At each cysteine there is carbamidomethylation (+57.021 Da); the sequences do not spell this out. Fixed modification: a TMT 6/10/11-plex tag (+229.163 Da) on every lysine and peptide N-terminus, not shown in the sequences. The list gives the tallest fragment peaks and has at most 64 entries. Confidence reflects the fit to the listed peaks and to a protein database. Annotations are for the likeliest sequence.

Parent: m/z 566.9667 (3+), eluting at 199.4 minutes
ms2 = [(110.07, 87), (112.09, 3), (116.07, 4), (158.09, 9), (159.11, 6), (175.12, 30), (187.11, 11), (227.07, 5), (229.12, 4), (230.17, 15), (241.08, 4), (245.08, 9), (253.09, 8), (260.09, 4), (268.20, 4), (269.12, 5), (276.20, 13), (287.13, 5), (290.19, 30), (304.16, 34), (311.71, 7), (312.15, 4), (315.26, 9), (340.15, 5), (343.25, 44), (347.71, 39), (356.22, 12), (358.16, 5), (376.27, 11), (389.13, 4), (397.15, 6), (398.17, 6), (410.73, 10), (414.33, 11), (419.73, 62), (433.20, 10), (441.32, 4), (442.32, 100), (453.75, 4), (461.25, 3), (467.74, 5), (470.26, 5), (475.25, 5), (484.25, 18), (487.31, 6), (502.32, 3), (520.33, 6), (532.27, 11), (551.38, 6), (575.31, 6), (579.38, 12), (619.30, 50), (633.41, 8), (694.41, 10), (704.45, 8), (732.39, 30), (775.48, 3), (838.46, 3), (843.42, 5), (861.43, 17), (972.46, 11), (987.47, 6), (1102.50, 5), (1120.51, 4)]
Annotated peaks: none
Top candidate: unidentified

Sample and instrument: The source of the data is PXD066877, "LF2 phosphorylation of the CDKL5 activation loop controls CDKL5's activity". The sample was taken from Chlamydomonas reinhardtii. The protein sample was treated with trypsin for digestion. Fragmentation: HCD.